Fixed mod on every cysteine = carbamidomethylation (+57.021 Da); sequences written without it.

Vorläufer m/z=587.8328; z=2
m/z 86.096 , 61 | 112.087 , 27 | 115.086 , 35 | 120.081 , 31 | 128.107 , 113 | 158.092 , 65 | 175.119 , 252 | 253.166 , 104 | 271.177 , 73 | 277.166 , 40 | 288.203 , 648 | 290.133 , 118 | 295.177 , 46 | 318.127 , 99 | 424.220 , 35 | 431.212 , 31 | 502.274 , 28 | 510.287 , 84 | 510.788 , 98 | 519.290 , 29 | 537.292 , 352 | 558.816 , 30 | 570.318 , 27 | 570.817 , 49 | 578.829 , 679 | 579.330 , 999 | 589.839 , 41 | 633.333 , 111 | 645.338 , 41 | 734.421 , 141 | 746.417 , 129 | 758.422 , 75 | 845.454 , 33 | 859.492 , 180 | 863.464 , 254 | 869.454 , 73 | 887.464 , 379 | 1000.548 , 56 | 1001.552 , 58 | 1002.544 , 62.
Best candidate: [+42.0106]-LREFGLELR
ID confidence: 85%
Lower-ranked matches: none found
PTMs: acetylation on the N-terminus | Precursor error: +0.4 ppm | Share of listed intensity explained: 58% | Cleavages seen: 7 of 8 | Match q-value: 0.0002 | Measured neutral mass: 1173.651 Da
Ions assigned: 86.10: immonium L/I | 112.09: immonium R-NH3 | 120.08: immonium F | 128.11: a(1)+ | 158.09: y(1)-NH3+ | 175.12: y(1)+ | 271.18: y(2)-NH3+ | 288.20: y(2)+ | 295.18: b(2)-NH3+ | 424.22: b(3)-NH3+ | 510.29: y(8)++ | 510.79: y(8)++ M+1 | 578.83: prec-H2O++ | 645.34: b(5)+ | 734.42: y(6)+ | 758.42: b(6)+ | 845.45: y(7)-H2O+ | 863.46: y(7)+ | 869.45: b(7)-H2O+ | 887.46: b(7)+ | 1000.55: b(8)+ | 1001.55: y(8)-H2O+ | 1002.54: y(8)-NH3+

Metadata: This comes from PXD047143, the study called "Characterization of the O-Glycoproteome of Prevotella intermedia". Organism(s): Prevotella intermedia ATCC 25611 = DSM 20706. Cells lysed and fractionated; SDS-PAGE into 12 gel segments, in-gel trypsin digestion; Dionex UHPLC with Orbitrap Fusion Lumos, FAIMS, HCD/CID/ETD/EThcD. Conditions of this sample: strain: ATCC 25611. Cleavage enzyme: trypsin. The experiment used Orbitrap Fusion Lumos as its mass spectrometer.